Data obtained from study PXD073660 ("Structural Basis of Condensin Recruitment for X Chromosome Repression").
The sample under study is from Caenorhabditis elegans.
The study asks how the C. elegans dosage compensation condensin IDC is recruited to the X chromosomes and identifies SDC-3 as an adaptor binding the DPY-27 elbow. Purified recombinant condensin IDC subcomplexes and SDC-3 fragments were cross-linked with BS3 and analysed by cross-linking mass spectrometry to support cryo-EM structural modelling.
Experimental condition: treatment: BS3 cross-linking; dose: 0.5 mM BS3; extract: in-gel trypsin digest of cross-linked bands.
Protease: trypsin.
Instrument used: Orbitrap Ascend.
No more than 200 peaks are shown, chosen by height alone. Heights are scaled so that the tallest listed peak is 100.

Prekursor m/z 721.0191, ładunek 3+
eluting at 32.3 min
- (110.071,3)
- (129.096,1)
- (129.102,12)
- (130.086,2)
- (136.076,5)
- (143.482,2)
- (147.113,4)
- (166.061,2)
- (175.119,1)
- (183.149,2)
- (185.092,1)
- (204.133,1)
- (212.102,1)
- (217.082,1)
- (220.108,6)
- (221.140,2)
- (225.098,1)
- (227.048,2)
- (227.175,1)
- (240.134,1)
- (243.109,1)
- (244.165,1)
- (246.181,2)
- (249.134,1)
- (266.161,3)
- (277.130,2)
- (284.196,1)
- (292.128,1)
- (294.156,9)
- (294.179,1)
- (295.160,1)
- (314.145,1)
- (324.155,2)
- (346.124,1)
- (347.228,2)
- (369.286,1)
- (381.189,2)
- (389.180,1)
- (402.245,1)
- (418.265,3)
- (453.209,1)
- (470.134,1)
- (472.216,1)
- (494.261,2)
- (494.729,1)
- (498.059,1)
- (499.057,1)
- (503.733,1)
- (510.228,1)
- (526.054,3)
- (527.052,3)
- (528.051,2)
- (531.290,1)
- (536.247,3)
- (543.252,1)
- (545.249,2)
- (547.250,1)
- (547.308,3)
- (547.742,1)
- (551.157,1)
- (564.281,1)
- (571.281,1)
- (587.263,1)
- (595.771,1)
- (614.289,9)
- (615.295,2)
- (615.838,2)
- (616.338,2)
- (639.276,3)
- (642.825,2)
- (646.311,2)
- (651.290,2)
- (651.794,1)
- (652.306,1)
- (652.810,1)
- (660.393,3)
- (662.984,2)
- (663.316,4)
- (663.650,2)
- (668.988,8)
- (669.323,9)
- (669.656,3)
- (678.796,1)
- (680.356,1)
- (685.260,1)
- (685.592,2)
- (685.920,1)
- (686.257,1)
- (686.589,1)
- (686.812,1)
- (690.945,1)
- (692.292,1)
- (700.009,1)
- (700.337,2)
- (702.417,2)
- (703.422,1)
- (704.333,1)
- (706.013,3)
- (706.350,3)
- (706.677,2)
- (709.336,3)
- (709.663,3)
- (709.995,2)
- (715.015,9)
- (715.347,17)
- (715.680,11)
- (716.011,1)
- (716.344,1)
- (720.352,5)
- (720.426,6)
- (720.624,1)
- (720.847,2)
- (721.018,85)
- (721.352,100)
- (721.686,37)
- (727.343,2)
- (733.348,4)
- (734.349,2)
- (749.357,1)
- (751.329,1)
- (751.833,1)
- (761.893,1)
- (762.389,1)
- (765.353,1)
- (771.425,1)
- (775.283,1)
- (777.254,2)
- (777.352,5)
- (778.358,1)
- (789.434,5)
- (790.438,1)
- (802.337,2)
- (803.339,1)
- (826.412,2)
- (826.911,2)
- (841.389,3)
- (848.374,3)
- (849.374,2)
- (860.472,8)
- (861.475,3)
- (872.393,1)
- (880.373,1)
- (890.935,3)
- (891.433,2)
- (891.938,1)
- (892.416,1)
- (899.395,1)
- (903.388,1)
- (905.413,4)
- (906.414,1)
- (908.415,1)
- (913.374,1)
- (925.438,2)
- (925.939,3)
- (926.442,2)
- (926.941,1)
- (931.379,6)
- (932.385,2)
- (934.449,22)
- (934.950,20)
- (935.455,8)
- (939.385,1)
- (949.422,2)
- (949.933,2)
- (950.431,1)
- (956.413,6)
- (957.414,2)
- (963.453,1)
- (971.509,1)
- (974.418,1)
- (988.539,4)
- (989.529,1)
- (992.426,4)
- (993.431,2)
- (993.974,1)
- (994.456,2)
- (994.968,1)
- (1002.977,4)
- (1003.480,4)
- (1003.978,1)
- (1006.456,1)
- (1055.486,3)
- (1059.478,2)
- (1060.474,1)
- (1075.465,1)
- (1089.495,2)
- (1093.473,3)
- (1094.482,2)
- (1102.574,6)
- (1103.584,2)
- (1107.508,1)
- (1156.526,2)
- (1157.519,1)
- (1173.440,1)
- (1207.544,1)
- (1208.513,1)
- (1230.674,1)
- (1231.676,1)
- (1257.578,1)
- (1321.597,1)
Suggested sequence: VH(cam)SEEYEKNQAEIEATVK
Reliability: tentative, 50%
Runners-up: (cam)-VHSEEYEKNQAEIEATVK (speculative, 30%)
Too few site-determining ions to place the modification firmly.
Measured neutral mass: 2160.035 Da
Fragment ions for the leading candidate:
ion	m/z
imm. H	110.071
y(1)-H2O	129.102
y(1)-NH3	130.086
imm. Y	136.076
y(1)	147.113
int SE	217.082
int NQ	243.109
y(2)	246.181
a(2)	266.161
b(2)	294.156
b(2) isotope	295.160
int NQA	314.145
int SEE	346.124
y(3)	347.228
b(3)	381.189
y(4)	418.265
b(4)	510.228
y(5)	547.308
b(9)++	587.263
y(11)++	615.838
y(11)++ isotope	616.338
b(5)	639.276
b(10)++	651.290
b(10)++ isotope	651.794
y(6)	660.393
y(12)++	680.356
b(11)++	686.812
p-H2O+++	715.015
p-NH3+++	715.347
p-NH3+++ isotope	715.680
p-NH3+++ 2nd isotope	716.011
p-NH3+++ 3rd isotope	716.344
p+++	721.018
p+++ isotope	721.352
p+++ 2nd isotope	721.686
b(12)++	751.329
b(12)++ isotope	751.833
y(13)++	761.893
y(13)++ isotope	762.389
y(7)-H2O	771.425
y(7)	789.434
y(7) isotope	790.438
b(6)	802.337
b(6) isotope	803.339
y(14)++	826.412
y(14)++ isotope	826.911
y(8)	860.472
y(8) isotope	861.475
b(14)++	872.393
y(15)++	890.935
y(15)++ isotope	891.433
y(15)++ 2nd isotope	891.938
b(15)-NH3++	899.395
a(7)	903.388
b(7)-H2O	913.374
y(16)-H2O++	925.438
y(16)-NH3++	925.939
y(16)-NH3++ isotope	926.442
y(16)-NH3++ 2nd isotope	926.941
b(7)	931.379
b(7) isotope	932.385
y(16)++	934.449
y(16)++ isotope	934.950
y(16)++ 2nd isotope	935.455
b(16)-H2O++	949.422
y(9)-NH3	971.509
y(9)	988.539
b(8)	1059.478
b(8) isotope	1060.474
y(10)	1102.574
y(10) isotope	1103.584
y(11)	1230.674
y(11) isotope	1231.676